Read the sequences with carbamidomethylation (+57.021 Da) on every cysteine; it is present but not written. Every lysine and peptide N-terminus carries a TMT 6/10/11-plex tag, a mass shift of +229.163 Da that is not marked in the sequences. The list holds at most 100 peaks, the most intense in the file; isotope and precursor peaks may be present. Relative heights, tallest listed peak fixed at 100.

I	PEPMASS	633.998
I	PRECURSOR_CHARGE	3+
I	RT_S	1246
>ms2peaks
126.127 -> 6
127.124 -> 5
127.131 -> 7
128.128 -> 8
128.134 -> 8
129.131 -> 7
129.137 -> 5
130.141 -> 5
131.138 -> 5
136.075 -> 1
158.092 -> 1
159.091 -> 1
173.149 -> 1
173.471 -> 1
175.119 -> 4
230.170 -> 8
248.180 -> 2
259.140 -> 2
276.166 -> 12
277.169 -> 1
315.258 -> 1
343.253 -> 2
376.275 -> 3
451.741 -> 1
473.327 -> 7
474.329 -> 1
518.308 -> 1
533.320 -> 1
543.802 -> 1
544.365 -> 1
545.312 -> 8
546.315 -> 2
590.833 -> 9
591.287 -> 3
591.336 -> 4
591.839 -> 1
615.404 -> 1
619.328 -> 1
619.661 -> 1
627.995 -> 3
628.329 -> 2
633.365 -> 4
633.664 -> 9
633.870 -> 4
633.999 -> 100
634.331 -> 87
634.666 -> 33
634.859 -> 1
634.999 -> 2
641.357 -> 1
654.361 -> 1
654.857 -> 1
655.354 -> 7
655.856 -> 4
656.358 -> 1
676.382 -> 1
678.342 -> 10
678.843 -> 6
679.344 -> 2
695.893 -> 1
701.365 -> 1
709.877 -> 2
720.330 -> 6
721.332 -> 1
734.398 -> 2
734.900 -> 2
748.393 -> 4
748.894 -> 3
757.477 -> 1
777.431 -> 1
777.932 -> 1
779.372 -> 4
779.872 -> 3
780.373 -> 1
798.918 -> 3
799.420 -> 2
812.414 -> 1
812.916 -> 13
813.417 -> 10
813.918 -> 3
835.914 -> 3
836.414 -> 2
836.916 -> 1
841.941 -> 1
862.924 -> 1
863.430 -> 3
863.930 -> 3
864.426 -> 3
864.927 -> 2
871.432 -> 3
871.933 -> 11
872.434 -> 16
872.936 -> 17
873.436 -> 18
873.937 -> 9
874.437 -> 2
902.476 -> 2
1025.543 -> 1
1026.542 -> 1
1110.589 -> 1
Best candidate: ISDYKDEWETR (confidence 99%)
Calculated mass: 1898.9780 Da | Matched intensity: 74% | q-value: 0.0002 | Protein: NADH-ubiquinone oxidoreductase-like protein (CTHT_0009140, G0S086) | Residues: 53-63 | Species: Chaetomium thermophilum | Order taken from the database: S2-D3, Y4-K5
Peak annotations:
y1+ +R: 175.119
y2+ +T: 276.166
y4+ +WE: 591.287
y5+ +E: 720.330
y8++ +YKD: 678.342
y10++ +SD: 779.372
b1+ +I: 343.253
b3+ +SD: 545.312
b5++ +YK: 533.320
b6++ +D: 590.833
b7++ +E: 655.354
b8++ +W: 748.393
b9++ +E: 812.916
b10++ +T: 863.430
y1-NH3+: 158.092
y2-NH3+: 259.140
a1+: 315.258
prec-H2O+++: 627.995
prec+++: 633.999
imm Y: 136.075
imm W: 159.091
cleaved tag: 230.170
reporter ion: 126.127
reporter ion: 127.124
reporter ion: 127.131
reporter ion: 128.128
reporter ion: 128.134
reporter ion: 129.131
reporter ion: 129.137
reporter ion: 130.141
reporter ion: 131.138
y2+ isotope: 277.169
b3+ isotope: 546.315
b6++ isotope: 591.336
b6++ 2nd isotope: 591.839
prec-H2O+++ isotope: 628.329
prec+++ isotope: 634.331
prec+++ 2nd isotope: 634.666
prec+++ 3rd isotope: 634.999
b7++ isotope: 655.856
b7++ 2nd isotope: 656.358
y8++ isotope: 678.843
y8++ 2nd isotope: 679.344
y5+ isotope: 721.332
b8++ isotope: 748.894
y10++ isotope: 779.872
y10++ 2nd isotope: 780.373
b9++ isotope: 813.417
b9++ 2nd isotope: 813.918
b10++ isotope: 863.930
b10++ 2nd isotope: 864.426
b10++ 3rd isotope: 864.927

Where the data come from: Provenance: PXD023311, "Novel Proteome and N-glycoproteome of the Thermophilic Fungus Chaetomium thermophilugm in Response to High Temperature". Organism(s): Thermochaetoides thermophila. Experimental condition: strain: CGMCC 3.17990; material: mycelium; medium: CCM medium; time: 3 days growth; temperature: 30, 50 and 55 °C mixed in one TMT set; fraction: 10. enzyme=trypsin. The peptide ions were fragmented by HCD; the mass spectrometer was Q Exactive Plus.